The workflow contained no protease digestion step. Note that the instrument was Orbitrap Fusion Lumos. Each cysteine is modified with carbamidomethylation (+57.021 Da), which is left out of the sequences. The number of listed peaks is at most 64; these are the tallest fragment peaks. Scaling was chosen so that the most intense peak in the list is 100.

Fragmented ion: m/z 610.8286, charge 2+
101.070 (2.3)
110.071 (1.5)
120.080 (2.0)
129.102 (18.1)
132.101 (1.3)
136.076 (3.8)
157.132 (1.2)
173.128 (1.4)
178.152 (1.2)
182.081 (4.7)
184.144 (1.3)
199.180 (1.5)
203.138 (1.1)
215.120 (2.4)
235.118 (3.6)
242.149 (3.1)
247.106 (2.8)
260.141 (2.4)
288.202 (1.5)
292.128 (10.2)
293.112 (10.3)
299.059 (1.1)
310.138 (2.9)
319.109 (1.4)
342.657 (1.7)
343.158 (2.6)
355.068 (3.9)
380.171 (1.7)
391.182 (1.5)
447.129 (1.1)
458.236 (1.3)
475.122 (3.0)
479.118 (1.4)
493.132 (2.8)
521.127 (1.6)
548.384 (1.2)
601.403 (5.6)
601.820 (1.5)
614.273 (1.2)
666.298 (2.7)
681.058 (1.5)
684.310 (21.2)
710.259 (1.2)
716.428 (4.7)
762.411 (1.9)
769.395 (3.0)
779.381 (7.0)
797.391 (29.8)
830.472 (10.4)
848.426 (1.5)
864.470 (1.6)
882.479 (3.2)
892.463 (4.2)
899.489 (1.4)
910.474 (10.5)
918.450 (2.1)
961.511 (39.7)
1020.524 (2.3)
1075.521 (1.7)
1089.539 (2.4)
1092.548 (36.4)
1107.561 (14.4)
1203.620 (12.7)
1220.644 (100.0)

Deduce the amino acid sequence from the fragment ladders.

Charge 2+ and m/z 610.8286 put the neutral mass of the precursor at 1219.643 Da.

y ions in order from the C-terminus, measured from water plus a proton (19.018):
y1 132.101: +113.083 = L/I
y2 288.202: +156.101 = R
y ion 601.403: +313.201 = an unassigned stretch
y ion 716.428: +115.025 = D
y ion 830.472: +114.044 = N
y ion 961.511: +131.039 = M
y ion 1092.548: +131.037 = M
Gap from the last y ion to MH+: 128.10 = K

Beginning at a proton (1.007), read the b ions from the N-terminus:
b2 260.141: +259.134 = a gap, perhaps K + M
b3 391.182: +131.041 = M
b ion 1089.539: +698.357 = an unassigned stretch
Subtracting water and the last b ion from MH+: 113.10 = L/I

Partial sequence: KMMND[gap 313.201]RL. Mass does not tell L from I, so L stands for either.

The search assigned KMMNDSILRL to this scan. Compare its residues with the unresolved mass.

313.201: SIL, 313.200 by calculation
Calculated mass 1219.642 Da; observed 1219.643 Da.

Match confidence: 0.99
Assignments: 1220.644 precursor, 961.511 y8, 1092.548 y9, 830.472 y7, 601.403 y5, 716.428 y6, 260.141 b2, 1089.539 b9, 1075.521 y9-NH3, 391.182 b3, 288.202 y2, 601.820 precursor-H2O++, 132.101 y1